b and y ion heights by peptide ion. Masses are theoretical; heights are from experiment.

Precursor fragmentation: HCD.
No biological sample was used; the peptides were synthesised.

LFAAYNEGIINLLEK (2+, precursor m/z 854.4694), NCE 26
147.113 = 11 y1+
261.160 = 90 b2+
276.155 = 20 y2+
332.197 = 100 b3+
389.239 = 24 y3+
403.234 = 42 b4+
502.324 = 14 y4+
566.297 = 15 b5+
571.824 = 3 y10++
616.366 = 42 y5+
653.356 = 9 y11++
680.340 = 7 b6+
688.875 = 3 y12++
724.393 = 9 y13++
729.451 = 52 y6+
797.927 = 6 y14++
809.383 = 10 b7+
842.535 = 11 y7+
866.404 = 4 b8+
899.556 = 79 y8+
979.488 = 6 b9+
1028.599 = 38 y9+
1092.572 = 3 b10+
1142.642 = 79 y10+
1206.615 = 2 b11+
1305.705 = 63 y11+
1319.699 = 3 b12+
1376.742 = 37 y12+
1432.783 = 1 b13+
1447.779 = 36 y13+
1561.826 = 1 b14+
1594.848 = 1 y14+

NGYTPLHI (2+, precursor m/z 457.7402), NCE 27
132.102 = 100 y1+
172.072 = 25 b2+
240.152 = 4 y4++
269.161 = 38 y2+
335.135 = 27 b3+
382.245 = 6 y3+
479.298 = 65 y4+
580.345 = 59 y5+
743.409 = 12 y6+
783.378 = 62 b7+
800.430 = 21 y7+

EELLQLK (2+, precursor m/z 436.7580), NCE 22
147.113 = 20 y1+
259.092 = 20 b2+
260.197 = 44 y2+
307.715 = 40 y5++
388.255 = 100 y3+
501.340 = 84 y4+
613.319 = 5 b5+
614.424 = 57 y5+

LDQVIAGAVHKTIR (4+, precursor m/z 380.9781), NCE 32
175.119 = 19 y1+
229.118 = 17 b2+
259.176 = 1 y4++
275.508 = 1 y7+++
288.203 = 5 y2+
294.515 = 1 y8+++
318.194 = 1 y9+++
327.706 = 80 y5++
357.177 = 93 b3+
377.240 = 18 y6++
389.251 = 33 y3+
412.759 = 12 y7++
441.269 = 63 y8++
456.245 = 32 b4+
476.788 = 100 y9++
517.346 = 69 y4+
533.330 = 7 y10++
569.329 = 2 b5+
582.864 = 1 y11++
654.405 = 70 y5+
753.473 = 11 y6+
824.510 = 3 y7+
881.532 = 6 y8+
952.569 = 3 y9+

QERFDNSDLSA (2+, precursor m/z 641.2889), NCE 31
177.087 = 29 y2+
395.678 = 2 b6++
414.210 = 1 b3+
439.194 = 2 b7++
496.707 = 19 b8++
553.249 = 2 b9++
676.305 = 8 b5+
790.348 = 5 b6+
877.380 = 5 b7+
992.407 = 100 b8+
1105.491 = 20 b9+

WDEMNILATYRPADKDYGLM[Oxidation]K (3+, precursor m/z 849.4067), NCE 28
147.113 = 4 y1+
294.148 = 10 y2+
302.114 = 31 b2+
407.232 = 4 y3+
431.156 = 26 b3+
562.197 = 10 b4+
627.317 = 17 y5+
736.864 = 7 y12++
787.388 = 23 y13++
789.324 = 6 b6+
822.906 = 44 y14++
870.439 = 12 y7+
879.448 = 100 y15++
935.990 = 21 y16++
993.012 = 31 y17++
1058.532 = 30 y18++
1123.053 = 38 y19++
1180.567 = 25 y20++
1200.554 = 7 b20++

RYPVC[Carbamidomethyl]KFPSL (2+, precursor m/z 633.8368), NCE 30
132.102 = 1 y1+
219.134 = 11 y2+
316.187 = 100 y3+
320.172 = 6 b2+
376.194 = 2 y6++
463.255 = 17 y4+
474.255 = 6 y8++
476.247 = 26 b7++
516.293 = 11 b4+
524.773 = 18 b8++
568.289 = 11 b9++
591.350 = 2 y5+
676.324 = 15 b5+
751.381 = 2 y6+
804.419 = 36 b6+
947.502 = 2 y8+
951.487 = 100 b7+
1110.565 = 1 y9+